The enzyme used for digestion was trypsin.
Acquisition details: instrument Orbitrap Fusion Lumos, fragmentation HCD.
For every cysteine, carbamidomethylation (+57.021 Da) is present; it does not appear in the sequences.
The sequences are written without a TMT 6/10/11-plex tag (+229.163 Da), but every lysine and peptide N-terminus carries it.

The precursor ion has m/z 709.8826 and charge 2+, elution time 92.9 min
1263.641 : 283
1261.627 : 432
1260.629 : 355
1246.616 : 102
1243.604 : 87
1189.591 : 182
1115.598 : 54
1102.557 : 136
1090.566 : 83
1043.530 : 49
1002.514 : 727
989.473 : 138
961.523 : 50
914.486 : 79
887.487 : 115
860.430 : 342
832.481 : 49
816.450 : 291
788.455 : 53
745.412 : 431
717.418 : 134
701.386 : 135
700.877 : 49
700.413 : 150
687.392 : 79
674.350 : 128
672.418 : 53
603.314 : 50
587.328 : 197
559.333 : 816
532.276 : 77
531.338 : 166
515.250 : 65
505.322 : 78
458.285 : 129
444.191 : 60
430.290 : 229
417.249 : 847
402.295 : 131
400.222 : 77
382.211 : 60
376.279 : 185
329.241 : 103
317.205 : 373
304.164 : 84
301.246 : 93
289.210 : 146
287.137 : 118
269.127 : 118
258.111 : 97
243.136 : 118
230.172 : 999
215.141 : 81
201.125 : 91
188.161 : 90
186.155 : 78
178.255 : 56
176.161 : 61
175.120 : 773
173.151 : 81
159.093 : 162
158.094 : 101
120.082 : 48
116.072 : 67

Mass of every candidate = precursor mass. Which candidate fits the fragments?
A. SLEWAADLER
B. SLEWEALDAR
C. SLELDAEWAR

A. Matching the b and y ions to the spectrum gives 17 for A, 9 for B and 8 for C.

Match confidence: firm, 99%
Fragment annotation: 158.094 y1-17; 159.093 immonium W; 175.120 y1; 215.141 LE-28 internal; 230.172 tag ion; 243.136 LE internal; 258.111 AAD internal; 287.137 y2-17; 289.210 a1; 304.164 y2; 317.205 b1; 400.222 y3-17; 402.295 a2; 417.249 y3; 430.290 b2; 444.191 WAAD internal; 515.250 y4-17; 531.338 a3; 532.276 y4; 559.333 b3; 603.314 y5; 674.350 y6; 700.877 prec-18^2; 717.418 a4; 745.412 b4; 788.455 a5; 816.450 b5; 860.430 y7; 887.487 b6; 989.473 y8; 1002.514 b7; 1102.557 y9; 1115.598 b8